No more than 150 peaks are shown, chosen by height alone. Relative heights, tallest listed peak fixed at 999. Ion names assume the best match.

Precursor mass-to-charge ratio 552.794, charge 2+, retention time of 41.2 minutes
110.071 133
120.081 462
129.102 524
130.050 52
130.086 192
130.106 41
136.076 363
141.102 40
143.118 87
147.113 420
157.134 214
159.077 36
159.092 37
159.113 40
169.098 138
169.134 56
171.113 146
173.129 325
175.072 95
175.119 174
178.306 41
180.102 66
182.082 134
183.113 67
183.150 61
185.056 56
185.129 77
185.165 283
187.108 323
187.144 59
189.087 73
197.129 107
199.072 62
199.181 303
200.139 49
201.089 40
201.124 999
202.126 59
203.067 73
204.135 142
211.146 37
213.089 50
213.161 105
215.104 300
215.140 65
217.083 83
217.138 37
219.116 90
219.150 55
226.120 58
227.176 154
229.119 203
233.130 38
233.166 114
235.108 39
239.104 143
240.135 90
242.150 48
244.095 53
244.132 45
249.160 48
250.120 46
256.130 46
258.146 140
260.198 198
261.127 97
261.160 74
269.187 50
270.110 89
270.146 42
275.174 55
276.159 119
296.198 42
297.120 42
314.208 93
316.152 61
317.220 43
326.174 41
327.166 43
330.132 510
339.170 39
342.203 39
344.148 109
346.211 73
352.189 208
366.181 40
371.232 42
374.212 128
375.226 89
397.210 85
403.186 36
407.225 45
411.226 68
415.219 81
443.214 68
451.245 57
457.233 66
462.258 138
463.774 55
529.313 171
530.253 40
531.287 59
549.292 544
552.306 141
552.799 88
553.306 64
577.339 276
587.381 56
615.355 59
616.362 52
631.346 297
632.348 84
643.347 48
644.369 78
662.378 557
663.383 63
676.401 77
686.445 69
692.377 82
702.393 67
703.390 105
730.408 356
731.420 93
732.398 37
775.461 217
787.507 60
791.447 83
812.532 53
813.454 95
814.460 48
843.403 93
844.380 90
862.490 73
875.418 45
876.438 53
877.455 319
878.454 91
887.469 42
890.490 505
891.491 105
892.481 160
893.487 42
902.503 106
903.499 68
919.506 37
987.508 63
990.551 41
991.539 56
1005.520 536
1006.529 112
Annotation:
147.113,y1 +K
276.159,y2 +E
375.226,y3 +V
462.258,y4 +S
549.292,y5 +S
662.378,y6 +L
775.461,y7 +L
890.490,y8 +D
1005.520,y9 +D
215.104,b2 +VD
330.132,b3 +D
443.214,b4 +L
129.102,y1-H2O
130.086,y1-NH3
258.146,y2-H2O
531.287,y5-H2O
644.369,y6-H2O
987.508,y9-H2O
187.108,a2
415.219,a4
552.799,precursor++
296.198,LLS-H2O internal
314.208,LLS internal
316.152,SVE internal
342.203,DLL internal
344.148,DDL internal
403.186,SSVE internal
457.233,DDLL internal
130.106,y1-H2O isotope
663.383,y6 isotope
891.491,y8 isotope
1006.529,y9 isotope
Sequence: VDDLLSSVEK - very strong
PTMs: none
Calculated mass: 1103.5710 Da
Share of listed intensity explained: 34%
Observed mass: 1103.573 Da
Order not shown by the fragments: none

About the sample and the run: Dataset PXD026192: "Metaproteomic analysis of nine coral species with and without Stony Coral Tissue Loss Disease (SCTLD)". The sample: organism: Pseudodiploria clivosa; material: coral nubbin (tissue with skeleton). Proteolysis: trypsin. The data come from Orbitrap Fusion Lumos.